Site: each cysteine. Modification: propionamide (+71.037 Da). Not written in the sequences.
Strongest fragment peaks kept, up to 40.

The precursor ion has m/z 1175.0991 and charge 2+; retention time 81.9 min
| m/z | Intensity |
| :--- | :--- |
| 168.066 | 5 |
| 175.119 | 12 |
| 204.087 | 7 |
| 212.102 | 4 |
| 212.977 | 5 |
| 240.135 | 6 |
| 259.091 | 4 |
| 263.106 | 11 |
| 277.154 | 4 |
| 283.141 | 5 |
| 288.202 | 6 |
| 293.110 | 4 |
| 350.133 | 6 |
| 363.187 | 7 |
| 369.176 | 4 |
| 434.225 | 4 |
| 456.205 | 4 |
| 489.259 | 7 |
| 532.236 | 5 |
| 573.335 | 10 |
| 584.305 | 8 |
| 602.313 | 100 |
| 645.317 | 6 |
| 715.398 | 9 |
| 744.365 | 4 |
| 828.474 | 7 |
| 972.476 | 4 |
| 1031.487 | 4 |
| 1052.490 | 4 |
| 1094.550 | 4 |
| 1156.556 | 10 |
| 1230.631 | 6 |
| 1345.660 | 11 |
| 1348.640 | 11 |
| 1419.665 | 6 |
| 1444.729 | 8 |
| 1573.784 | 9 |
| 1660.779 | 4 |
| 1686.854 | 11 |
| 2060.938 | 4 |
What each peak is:
363.187  y3
434.225  y4
602.313  y6
715.398  y7
828.474  y8
1230.631  y11
1345.660  y12
1444.729  y13
1573.784  y14
1686.854  y15
277.154  b2
584.305  y6-H2O
532.236  b5-H2O
645.317  b6-H2O
240.135  int PAA
293.110  int YE
350.133  int YEG
456.205  int PAASE
Rank 1: IYEGSILEVDCDILIPAASEK
P(correct): 0.99
Lower-ranked matches: none in contention
Modifications: only the fixed ones; Elemental formula: C104H169N23O36S; Theoretical neutral mass: 2348.1821 Da; Precursor error: +0.6 ppm; Intensity explained: 62%; Bonds covered: 11 of 20; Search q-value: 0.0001; Order not shown by the fragments: I1-Y2, E3-I6, C11-I13, P16-A17, S19-K21

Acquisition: The material is from Bos taurus. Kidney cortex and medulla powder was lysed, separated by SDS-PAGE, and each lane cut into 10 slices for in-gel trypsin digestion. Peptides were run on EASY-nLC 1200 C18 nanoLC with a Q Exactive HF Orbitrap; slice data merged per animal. Sample details: strain: German Holstein; material: kidney cortex and medulla; medium: total mixed ration, 15% crude protein. Proteolytic enzyme: trypsin. Instrument: Q Exactive HF.